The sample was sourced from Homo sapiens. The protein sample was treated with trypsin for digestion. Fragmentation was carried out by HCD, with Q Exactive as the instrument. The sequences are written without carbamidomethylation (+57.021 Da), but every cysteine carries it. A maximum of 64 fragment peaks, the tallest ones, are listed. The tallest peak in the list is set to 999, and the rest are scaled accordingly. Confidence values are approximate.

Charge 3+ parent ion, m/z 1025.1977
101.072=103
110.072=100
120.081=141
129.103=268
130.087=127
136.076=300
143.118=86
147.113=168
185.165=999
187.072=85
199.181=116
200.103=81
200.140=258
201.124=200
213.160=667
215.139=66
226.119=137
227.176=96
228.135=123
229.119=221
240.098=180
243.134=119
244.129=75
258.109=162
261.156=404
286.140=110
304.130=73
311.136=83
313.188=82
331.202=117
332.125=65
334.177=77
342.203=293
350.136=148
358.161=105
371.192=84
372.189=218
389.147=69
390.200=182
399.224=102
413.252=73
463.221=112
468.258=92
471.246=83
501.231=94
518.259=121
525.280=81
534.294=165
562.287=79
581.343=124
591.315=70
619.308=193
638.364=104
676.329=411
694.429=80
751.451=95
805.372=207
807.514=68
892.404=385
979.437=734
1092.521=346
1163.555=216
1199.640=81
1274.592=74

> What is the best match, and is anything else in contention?
LVEGYGPAGK[GG]ILLDLEQALSSEGTQENK (very high)

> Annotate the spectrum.
101.072 -> imm. Q, 129.103 -> y1-H2O, 130.087 -> y1-NH3, 136.076 -> imm. Y, 147.113 -> y1, 185.165 -> a2, 187.072 -> internal EG, 199.181 -> internal IL-CO, 200.103 -> internal QA, 201.124 -> internal LS, 213.160 -> b2, 215.139 -> internal LE-CO, 226.119 -> internal GPA, 227.176 -> internal IL, 229.119 -> internal VE, 240.098 -> internal EQ-H2O, 243.134 -> internal LE, 244.129 -> y2-NH3, 258.109 -> internal EQ, 261.156 -> y2, 286.140 -> internal VEG, 313.188 -> internal QAL, 332.125 -> internal EGY-H2O, 342.203 -> b3, 350.136 -> internal EGY, 358.161 -> internal DLE, 371.192 -> internal LEQ, 372.189 -> y3-H2O, 390.200 -> y3, 399.224 -> b4, 413.252 -> internal GK[GG]I, 468.258 -> internal PAGK[GG], 471.246 -> internal LDLE, 501.231 -> y4-NH3, 518.259 -> y4, 534.294 -> a5, 562.287 -> b5, 581.343 -> internal PAGK[GG]I, 591.315 -> b11-H2O(2+), 619.308 -> b6, 676.329 -> y6, 694.429 -> internal PAGK[GG]IL, 805.372 -> y7, 892.404 -> y8, 979.437 -> y9, 1092.521 -> y10, 1163.555 -> y11, 1199.640 -> b11, 1274.592 -> y12-NH3

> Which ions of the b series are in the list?
b2, b3, b4, b5, b6 and b11.

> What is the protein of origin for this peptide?
Cullin-7 (CUL7, Q14999), residues 624 to 651.